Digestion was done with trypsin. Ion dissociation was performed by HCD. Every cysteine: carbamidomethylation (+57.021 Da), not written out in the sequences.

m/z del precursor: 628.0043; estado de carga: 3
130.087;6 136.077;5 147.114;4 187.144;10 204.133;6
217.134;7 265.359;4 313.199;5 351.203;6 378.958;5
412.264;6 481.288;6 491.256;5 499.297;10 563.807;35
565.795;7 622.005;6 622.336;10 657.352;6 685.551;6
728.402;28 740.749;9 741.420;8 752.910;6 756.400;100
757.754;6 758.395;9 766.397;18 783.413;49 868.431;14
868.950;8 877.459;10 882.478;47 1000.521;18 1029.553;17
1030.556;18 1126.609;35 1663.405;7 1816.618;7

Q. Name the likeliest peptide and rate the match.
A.
1. [Carbamyl]-LRVSQEPFVFREFGK | very strong, 99%

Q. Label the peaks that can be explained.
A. 130.087 (y1-NH3) | 147.114 (y1) | 204.133 (y2) | 313.199 (b2) | 351.203 (y3) | 412.264 (b3) | 481.288 (b4-H2O) | 499.297 (b4) | 563.807 (y9^2+) | 622.005 (parent-H2O^3+) | 622.336 (parent-NH3^3+) | 728.402 (a6) | 756.400 (b6) | 766.397 (b12^2+) | 783.413 (y6) | 882.478 (y7) | 1000.521 (b8) | 1029.553 (y8) | 1030.556 (y8 13C) | 1126.609 (y9)

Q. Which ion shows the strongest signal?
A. The ion observed at m/z 756.400 is b6. It represents the first 6 residues (LRVSQE), charge 1+.

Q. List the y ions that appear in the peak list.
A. y1, y2, y3, y6, y7, y8 and y9.

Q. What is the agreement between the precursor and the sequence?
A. The calculated value is m/z 628.0038, and the resulting error is +0.7 ppm.